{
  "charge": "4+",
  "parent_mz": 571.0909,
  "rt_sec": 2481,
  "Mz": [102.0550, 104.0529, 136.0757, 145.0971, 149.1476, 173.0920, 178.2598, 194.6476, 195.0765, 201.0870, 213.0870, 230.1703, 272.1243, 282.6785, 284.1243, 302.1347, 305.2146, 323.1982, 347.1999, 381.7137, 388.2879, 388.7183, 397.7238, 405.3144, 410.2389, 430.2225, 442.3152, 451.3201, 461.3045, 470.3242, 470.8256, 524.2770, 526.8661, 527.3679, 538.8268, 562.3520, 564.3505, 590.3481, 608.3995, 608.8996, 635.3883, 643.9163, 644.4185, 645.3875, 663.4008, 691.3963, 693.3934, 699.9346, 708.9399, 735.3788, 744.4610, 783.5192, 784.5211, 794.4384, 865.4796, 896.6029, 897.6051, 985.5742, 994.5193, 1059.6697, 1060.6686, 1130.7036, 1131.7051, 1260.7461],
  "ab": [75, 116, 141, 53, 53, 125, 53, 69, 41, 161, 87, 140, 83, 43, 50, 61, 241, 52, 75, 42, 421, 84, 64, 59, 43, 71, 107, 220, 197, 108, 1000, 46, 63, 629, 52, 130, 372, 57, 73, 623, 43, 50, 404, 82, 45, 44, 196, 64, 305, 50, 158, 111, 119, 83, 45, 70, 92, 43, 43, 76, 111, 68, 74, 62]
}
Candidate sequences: {"MK[+304.2071]ETAEAYLGK[+304.2071]K[+304.2071]": "99%"}
Formula: C84[13C]21H176N18[15N]6O28S
Precursor mass error: +0.5 ppm
Share of listed intensity explained: 69%
Neutral mass: 2280.334 Da
Matched peaks: 102.06 (imm. E), 104.05 (imm. M), 136.08 (imm. Y), 145.10 (internal TA-CO), 173.09 (internal TA), 201.09 (internal AE), 272.12 (internal AEA), 282.68 (b2(2+)), 284.12 (internal ETA-H2O), 302.13 (internal ETA), 305.21 (cleaved tag), 347.20 (b3(2+)), 388.72 (b4-H2O(2+)), 397.72 (b4(2+)), 442.32 (y2(2+)), 451.32 (y1), 470.83 (y3(2+)), 524.28 (b7-H2O(2+)), 527.37 (y4(2+)), 562.35 (internal K[+304.2071]E), 564.35 (b2), 608.90 (y5(2+)), 644.42 (y6(2+)), 645.39 (internal K[+304.2071]ET-H2O), 663.40 (internal K[+304.2071]ET), 693.39 (b3), 699.93 (y7-H2O(2+)), 708.94 (y7(2+)), 744.46 (y8(2+)), 794.44 (b4), 865.48 (b5), 994.52 (b6)

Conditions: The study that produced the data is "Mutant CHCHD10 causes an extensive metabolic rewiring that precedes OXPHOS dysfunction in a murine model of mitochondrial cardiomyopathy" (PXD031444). The biological source of the sample is Mus musculus. Sample details: material: heart. Digestion: trypsin. Run on Orbitrap Fusion Lumos, fragmented with HCD.